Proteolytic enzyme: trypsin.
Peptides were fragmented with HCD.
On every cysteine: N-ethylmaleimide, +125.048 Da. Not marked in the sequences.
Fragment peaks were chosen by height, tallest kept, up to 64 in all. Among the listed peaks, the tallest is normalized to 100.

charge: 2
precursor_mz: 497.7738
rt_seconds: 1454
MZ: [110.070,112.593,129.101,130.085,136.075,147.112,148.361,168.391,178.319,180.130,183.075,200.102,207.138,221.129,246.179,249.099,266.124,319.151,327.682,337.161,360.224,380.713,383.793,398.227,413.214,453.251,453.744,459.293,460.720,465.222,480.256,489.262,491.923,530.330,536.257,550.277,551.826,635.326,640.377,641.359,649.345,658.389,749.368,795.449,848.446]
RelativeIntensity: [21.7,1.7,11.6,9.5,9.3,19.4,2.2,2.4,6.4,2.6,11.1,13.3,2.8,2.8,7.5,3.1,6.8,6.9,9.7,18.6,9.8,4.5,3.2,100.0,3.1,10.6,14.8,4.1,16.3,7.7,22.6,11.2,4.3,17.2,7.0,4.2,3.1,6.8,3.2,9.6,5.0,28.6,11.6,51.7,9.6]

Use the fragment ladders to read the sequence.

Converting the precursor at m/z 497.7738 (2+) to neutral mass gives 993.533 Da.

With water plus a proton (19.018) as the starting point, the y ladder from the C-terminus reads:
y1 147.112: +128.094 = K
y2 246.179: +99.067 = V
y3 360.224: +114.045 = N
y4 459.293: +99.069 = V
y5 530.330: +71.037 = A
y6 658.389: +128.059 = Q
y7 795.449: +137.060 = H
From the end of the y ladder to the whole peptide (MH+): 199.09 = a mass that would fit A + Q

The b series is read from the N-terminus and starts from a proton (1.007):
b2 200.102: +199.095 = a mass that would fit A + Q
b3 337.161: +137.059 = H
b4 465.222: +128.061 = Q
b5 536.257: +71.035 = A
b6 635.326: +99.069 = V
b7 749.368: +114.042 = N
b8 848.446: +99.078 = V
What is left from the last b ion to MH+ less water: 128.08 = K

These singly charged ions give only part of the sequence: <gap 199.095>HQAVNVK.

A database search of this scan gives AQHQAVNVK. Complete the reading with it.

AQ accounts for the 199.095 gap (calc. 199.096).
Its calculated mass is 993.536 Da, and the precursor gives 993.533.

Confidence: very strong, 99%
Interpreted peaks: 147.112: y1+ | 246.179: y2+ | 360.224: y3+ | 459.293: y4+ | 530.330: y5+ | 658.389: y6+ | 795.449: y7+ | 398.227: y7++ | 200.102: b2+ | 337.161: b3+ | 465.222: b4+ | 536.257: b5+ | 635.326: b6+ | 749.368: b7+ | 848.446: b8+ | 129.101: y1-H2O+ | 130.085: y1-NH3+ | 641.359: y6-NH3+ | 453.744: y8-NH3++ | 183.075: b2-NH3+ | 319.151: b3-H2O+ | 489.262: parent-NH3++ | 266.124: internal QH | 413.214: internal QAVN | 110.070: imm(H)